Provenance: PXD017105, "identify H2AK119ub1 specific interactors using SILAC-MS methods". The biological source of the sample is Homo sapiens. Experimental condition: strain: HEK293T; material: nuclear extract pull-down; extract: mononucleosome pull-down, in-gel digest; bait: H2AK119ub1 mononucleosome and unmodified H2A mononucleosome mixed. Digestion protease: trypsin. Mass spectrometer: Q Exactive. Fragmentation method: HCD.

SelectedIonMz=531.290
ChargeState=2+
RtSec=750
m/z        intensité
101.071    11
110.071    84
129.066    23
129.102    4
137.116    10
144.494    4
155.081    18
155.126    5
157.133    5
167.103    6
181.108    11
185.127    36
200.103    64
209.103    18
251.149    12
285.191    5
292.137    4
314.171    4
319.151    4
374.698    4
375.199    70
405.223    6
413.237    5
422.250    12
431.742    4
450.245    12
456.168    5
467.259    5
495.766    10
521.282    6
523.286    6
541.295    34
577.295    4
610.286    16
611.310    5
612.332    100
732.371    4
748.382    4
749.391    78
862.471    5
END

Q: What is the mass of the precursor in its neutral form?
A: It comes to 1060.565 Da, via (m/z − 1.00728) × 2.

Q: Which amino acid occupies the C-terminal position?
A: R, arginine.

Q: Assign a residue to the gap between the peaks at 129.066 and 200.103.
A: Peak-to-peak difference 71.037; matches alanine (A), residue mass 71.037.

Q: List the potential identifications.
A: AGALHAQVER[+10.0083], almost certain, 99%

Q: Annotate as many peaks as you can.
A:
- a2+, 101.071
- imm. H, 110.071
- b2+, 129.066
- internal HA-CO, 181.108
- y1+, 185.127
- b3+, 200.103
- internal HA, 209.103
- internal LH, 251.149
- y2+, 314.171
- y6++, 375.199
- y3+, 413.237
- a5+, 422.250
- y7++, 431.742
- b5+, 450.245
- y8++, 467.259
- y9++, 495.766
- b6+, 521.282
- y4-H2O+, 523.286
- y4+, 541.295
- y5+, 612.332
- y6-NH3+, 732.371
- y6+, 749.391
- y7+, 862.471

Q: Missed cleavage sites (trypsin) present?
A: The peptide contains none.

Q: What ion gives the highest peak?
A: m/z 612.332 is y5+: the last 5 residues (AQVER), charge 1+.